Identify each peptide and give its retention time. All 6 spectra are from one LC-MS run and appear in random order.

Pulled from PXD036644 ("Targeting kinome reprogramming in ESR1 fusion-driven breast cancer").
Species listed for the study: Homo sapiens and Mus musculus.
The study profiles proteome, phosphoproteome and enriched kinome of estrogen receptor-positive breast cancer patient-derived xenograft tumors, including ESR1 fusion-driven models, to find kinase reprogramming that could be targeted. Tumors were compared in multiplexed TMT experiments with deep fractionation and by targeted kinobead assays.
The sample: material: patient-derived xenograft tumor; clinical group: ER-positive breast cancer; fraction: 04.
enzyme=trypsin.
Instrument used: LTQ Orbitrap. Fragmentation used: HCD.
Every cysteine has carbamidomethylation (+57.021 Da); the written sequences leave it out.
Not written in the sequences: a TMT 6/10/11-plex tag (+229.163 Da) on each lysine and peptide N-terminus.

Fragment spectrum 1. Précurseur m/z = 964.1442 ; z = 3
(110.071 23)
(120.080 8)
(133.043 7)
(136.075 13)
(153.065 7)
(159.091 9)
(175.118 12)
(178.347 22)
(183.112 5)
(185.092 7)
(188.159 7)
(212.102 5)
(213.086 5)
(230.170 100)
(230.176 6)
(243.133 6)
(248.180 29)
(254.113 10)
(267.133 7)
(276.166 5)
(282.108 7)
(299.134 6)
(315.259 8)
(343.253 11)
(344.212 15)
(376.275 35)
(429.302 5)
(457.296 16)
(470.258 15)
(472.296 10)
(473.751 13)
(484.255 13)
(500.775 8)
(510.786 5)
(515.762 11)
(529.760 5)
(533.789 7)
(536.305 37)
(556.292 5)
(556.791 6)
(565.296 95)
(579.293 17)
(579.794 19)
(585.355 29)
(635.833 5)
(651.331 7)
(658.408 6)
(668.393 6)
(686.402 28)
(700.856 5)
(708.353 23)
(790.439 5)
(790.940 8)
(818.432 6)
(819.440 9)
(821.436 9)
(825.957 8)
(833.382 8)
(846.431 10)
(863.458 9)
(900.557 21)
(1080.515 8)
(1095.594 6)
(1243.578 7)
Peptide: NLQTCM[+15.9949]EVLEALYDGSLGDCK (high)
Interpreted peaks:
230.170	intact tag
536.305	y2+
376.275	y1+
585.355	b3+
686.402	b4+
708.353	y4+
457.296	b2+
344.212	b1+
136.075	immonium Y
846.431	b5+
821.436	y5+
1080.515	y8+
133.043	immonium C(cam)
1243.578	y9+
651.331	y3+
818.432	a5+
668.393	b4-H2O+
658.408	a4+
429.302	a2+
Elution time: 84.3 minutes

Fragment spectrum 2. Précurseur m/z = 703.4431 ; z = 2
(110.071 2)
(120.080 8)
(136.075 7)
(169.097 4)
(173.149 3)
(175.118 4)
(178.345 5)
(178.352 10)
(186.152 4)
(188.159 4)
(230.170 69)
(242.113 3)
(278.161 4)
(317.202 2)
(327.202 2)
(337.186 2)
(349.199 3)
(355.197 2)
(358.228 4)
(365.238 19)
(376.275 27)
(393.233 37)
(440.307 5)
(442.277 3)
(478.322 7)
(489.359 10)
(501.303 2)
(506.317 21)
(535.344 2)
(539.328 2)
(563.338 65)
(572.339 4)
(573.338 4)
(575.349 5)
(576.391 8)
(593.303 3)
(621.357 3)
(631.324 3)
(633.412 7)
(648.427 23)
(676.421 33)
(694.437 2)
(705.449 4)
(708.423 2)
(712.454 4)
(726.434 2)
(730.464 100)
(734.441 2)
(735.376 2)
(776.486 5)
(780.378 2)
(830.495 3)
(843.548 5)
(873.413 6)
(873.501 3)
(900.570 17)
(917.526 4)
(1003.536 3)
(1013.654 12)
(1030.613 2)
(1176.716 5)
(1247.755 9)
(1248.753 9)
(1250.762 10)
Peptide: YLGLPGSLK (very high)
Interpreted peaks:
730.464	y5+
230.170	intact tag
563.338	b3+
393.233	b1+
676.421	b4+
376.275	y1+
648.427	a4+
506.317	b2+
365.238	a1+
900.570	y7+
1013.654	y8+
489.359	y2+
576.391	y3+
633.412	y4+
478.322	a2+
136.075	immonium Y
843.548	y6+
712.454	y5-H2O+
917.526	b7+
830.495	b6+
242.113	int PGS
442.277	y7-NH3++
355.197	int LPGS
694.437	parent-H2O++
1030.613	b8+
535.344	a3+
Elution time: 75.1 minutes

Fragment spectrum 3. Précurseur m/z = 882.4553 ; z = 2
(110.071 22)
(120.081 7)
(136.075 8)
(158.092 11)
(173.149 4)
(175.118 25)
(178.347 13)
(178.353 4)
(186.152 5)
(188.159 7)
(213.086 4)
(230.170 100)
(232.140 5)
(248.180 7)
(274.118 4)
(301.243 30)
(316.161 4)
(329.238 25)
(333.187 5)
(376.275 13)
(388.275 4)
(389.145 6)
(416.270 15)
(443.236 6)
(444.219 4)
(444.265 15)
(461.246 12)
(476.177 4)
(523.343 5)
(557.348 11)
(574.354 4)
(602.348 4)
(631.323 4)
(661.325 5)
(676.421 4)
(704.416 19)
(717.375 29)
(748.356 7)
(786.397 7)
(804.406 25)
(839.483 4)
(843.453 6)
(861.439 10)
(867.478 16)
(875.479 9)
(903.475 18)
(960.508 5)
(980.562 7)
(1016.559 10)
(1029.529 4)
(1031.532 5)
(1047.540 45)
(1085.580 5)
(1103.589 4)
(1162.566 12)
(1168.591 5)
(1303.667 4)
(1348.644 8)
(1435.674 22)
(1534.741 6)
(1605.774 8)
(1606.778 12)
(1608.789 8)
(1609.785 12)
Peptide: VSWDSVLSAEQTGR (very high)
Interpreted peaks:
230.170	intact tag
1047.540	y10+
301.243	a1+
717.375	b4+
329.238	b1+
804.406	b5+
175.118	y1+
1435.674	y13+
903.475	b6+
416.270	b2+
1162.566	y11+
461.246	y4+
158.092	y1-NH3+
861.439	y8+
1016.559	b7+
875.479	a6+
1348.644	y12+
748.356	y7+
786.397	b5-H2O+
443.236	y4-H2O+
389.145	int SWD
960.508	y9+
661.325	y6+
333.187	y3+
1085.580	b8-H2O+
232.140	y2+
602.348	b3+
274.118	int SW
574.354	a3+
444.219	y4-NH3+
388.275	a2+
1303.667	b10+
1103.589	b8+
316.161	y3-NH3+
476.177	int SWDS
1029.529	y10-H2O+
Elution time: 72.2 minutes

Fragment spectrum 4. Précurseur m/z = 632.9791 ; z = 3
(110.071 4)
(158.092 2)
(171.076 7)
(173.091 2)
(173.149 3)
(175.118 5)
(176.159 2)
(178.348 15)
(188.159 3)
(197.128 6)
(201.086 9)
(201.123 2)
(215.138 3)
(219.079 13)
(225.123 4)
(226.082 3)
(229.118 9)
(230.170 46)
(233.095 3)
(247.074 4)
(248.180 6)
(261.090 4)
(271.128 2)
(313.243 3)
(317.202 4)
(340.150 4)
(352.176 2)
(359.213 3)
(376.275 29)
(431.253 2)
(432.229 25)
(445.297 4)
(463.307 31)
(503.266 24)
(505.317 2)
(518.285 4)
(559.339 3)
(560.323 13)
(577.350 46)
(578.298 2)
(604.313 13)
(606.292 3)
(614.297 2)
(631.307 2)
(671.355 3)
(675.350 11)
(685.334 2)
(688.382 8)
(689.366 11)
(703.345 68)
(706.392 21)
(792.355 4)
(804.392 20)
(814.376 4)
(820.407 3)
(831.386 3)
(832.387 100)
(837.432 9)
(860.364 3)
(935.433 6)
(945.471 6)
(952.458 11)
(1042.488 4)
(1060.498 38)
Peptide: SDAEAEIDMENSK (very high)
Interpreted peaks:
832.387	b6+
703.345	b5+
230.170	intact tag
577.350	y3+
1060.498	b8+
463.307	y2+
376.275	y1+
432.229	b2+
503.266	b3+
706.392	y4+
804.392	a6+
560.323	y3-NH3+
219.079	int DM-CO
689.366	y4-NH3+
952.458	y6+
675.350	a5+
201.086	int AE
229.118	int ID
837.432	y5+
688.382	y4-H2O+
935.433	y6-NH3+
945.471	b7+
317.202	b1+
261.090	int ME
814.376	b6-H2O+
1042.488	b8-H2O+
445.297	y2-H2O+
247.074	int DM
233.095	int ME-CO
820.407	y5-NH3+
559.339	y3-H2O+
173.091	int AE-CO
201.123	int ID-CO
685.334	b5-H2O+
614.297	b4-H2O+
Elution time: 46.9 minutes

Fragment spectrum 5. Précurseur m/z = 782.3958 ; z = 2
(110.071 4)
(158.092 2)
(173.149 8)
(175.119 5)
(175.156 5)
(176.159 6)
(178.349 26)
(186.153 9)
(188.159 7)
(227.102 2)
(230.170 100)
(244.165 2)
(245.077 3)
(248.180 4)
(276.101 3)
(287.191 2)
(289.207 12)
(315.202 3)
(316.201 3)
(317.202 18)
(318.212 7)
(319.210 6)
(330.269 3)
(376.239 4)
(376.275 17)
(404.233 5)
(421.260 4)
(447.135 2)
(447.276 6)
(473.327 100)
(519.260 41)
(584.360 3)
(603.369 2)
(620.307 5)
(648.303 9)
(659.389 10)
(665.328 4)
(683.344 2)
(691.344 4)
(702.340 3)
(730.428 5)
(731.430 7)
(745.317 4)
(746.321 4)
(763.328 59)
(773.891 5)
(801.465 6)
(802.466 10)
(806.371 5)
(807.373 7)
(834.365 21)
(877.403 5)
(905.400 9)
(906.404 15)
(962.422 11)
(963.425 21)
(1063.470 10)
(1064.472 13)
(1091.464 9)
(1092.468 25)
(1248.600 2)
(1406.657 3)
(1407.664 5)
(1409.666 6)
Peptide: SSDEDAAGEPK (very high)
Interpreted peaks:
230.170	intact tag
473.327	y2+
763.328	b5+
519.260	b3+
834.365	b6+
317.202	b1+
376.275	y1+
289.207	a1+
962.422	b8+
659.389	y4+
1063.470	a9+
905.400	b7+
1091.464	b9+
648.303	b4+
801.465	y6+
404.233	b2+
620.307	a4+
877.403	a7+
806.371	a6+
730.428	y5+
773.891	parent-NH3++
376.239	a2+
745.317	b5-H2O+
584.360	y3-H2O+
245.077	int DE
447.135	int SDED
227.102	int EP
Elution time: 29.0 minutes

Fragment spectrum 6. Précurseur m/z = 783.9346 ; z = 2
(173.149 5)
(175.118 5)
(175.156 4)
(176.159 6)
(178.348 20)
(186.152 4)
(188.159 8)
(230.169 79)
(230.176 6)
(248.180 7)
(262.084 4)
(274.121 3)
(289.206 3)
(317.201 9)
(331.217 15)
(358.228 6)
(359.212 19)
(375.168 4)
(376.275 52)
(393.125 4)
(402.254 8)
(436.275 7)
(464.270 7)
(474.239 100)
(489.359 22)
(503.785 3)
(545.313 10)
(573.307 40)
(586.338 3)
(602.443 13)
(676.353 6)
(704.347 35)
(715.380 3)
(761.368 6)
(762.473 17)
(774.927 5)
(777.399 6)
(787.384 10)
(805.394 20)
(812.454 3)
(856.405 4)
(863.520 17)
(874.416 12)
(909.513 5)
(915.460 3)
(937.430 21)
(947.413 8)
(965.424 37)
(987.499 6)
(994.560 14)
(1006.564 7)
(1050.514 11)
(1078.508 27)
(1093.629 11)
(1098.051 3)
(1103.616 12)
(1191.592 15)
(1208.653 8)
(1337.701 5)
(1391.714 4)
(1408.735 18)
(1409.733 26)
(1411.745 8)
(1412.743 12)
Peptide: EDVMTCLIK (very high)
Interpreted peaks:
474.239	b2+
230.169	intact tag
376.275	y1+
573.307	b3+
965.424	b6+
704.347	b4+
1078.508	b7+
489.359	y2+
937.430	a6+
805.394	b5+
359.212	b1+
863.520	y5+
762.473	y4+
331.217	a1+
1191.592	b8+
994.560	y6+
602.443	y3+
1093.629	y7+
1050.514	a7+
787.384	b5-H2O+
545.313	a3+
1208.653	y8+
947.413	b6-H2O+
777.399	a5+
676.353	a4+
774.927	parent-H2O++
375.168	int TCL
262.084	int TC
393.125	int MTC
274.121	int CL
Probably co-isolated: SFPPPGPAEGLLR, 2+, precursor 783.94. Ions: y1+ 175.118, b2+ 464.270, b6+ 812.454, y9+ 909.513, y10+ 1006.564, y11+ 1103.616
Elution time: 73.3 minutes